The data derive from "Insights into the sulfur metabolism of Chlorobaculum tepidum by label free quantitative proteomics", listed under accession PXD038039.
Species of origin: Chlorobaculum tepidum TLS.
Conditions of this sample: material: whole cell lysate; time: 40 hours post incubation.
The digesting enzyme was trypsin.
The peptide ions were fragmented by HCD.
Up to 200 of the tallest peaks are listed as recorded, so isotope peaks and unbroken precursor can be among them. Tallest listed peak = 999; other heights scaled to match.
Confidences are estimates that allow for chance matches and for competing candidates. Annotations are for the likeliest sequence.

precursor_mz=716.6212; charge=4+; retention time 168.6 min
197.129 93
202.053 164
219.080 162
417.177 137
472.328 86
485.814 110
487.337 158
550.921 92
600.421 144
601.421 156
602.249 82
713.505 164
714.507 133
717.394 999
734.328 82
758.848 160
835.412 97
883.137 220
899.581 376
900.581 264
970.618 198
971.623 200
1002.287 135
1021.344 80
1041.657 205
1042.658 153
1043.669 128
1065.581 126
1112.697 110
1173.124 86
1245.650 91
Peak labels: 487.34 (y4); 600.42 (y5 +L); 713.51 (y6 +L); 899.58 (y7 +W); 970.62 (y8 +A); 485.81 (y8^2); 1041.66 (y9 +A); 1112.70 (y10 +A); 1065.58 (y19^2); 219.08 (b2 +AM[+15.9949]); 417.18 (internal-PGFD); 714.51 (y6 iso1); 900.58 (y7 iso1); 971.62 (y8 iso1); 1042.66 (y9 iso1); 1043.67 (y9 iso2)
Candidate: AM[+15.9949]PGFDVYRPADANETAAAWLLALKR - 90%
Formula: C129H199N35O37S; Calculated monoisotopic mass: 2862.4487 Da; Precursor mass error: +2.4 ppm; Bond coverage: 9 of 25; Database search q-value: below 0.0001; Species: Chlorobaculum tepidum; Observed mass: 2862.456 Da